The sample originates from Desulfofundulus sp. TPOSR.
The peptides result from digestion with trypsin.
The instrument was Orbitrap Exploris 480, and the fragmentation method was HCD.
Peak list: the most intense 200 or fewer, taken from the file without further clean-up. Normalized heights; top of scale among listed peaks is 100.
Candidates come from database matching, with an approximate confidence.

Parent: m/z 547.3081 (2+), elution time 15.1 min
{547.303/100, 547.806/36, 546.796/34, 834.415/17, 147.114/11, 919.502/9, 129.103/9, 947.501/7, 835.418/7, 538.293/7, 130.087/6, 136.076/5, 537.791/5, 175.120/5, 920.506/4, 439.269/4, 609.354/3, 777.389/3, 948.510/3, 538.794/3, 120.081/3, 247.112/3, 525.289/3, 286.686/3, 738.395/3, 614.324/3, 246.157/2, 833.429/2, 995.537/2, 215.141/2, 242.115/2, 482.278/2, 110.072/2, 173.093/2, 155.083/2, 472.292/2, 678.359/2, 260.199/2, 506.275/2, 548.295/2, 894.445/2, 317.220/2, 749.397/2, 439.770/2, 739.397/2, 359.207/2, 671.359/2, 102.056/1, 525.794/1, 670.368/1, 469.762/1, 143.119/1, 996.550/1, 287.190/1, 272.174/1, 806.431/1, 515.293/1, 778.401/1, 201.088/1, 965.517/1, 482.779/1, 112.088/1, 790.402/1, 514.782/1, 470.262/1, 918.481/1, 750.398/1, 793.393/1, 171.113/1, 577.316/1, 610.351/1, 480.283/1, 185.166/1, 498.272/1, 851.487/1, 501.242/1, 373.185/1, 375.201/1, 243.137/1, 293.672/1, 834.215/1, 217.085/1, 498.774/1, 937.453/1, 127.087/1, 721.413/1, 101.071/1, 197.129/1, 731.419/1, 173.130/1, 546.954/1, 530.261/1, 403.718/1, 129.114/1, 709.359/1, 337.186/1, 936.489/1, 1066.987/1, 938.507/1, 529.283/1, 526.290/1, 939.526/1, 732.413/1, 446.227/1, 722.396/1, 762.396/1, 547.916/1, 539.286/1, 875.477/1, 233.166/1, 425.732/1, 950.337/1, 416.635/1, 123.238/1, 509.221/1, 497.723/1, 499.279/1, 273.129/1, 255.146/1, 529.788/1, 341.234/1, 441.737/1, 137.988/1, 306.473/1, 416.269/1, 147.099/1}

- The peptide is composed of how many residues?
  Length: 10 residues.

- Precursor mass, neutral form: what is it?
  Evaluating 2 × (m/z − 1.00728) gives 1092.602 Da.

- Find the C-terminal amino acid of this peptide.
  It is lysine (K).

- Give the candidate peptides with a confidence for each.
  #1 TDRGALYGIK (0.99)

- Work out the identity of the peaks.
  112.088 is imm R-NH3 | 129.103 is y1-H2O+ | 129.114 is imm R | 130.087 is y1-NH3+ | 136.076 is imm Y | 147.114 is y1+ | 217.085 is b2+ | 260.199 is y2+ | 317.220 is y3+ | 373.185 is b3+ | 439.269 is y8++ | 439.770 is y8++ isotope | 480.283 is y4+ | 501.242 is b5+ | 547.303 is prec++ | 547.806 is prec++ isotope | 614.324 is b6+ | 749.397 is a7+ | 750.398 is a7+ isotope | 777.389 is b7+ | 834.415 is b8+ | 835.418 is b8+ isotope | 919.502 is a9+ | 920.506 is a9+ isotope | 947.501 is b9+ | 948.510 is b9+ isotope

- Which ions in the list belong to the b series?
  b2, b3, b5, b6, b7, b8 and b9.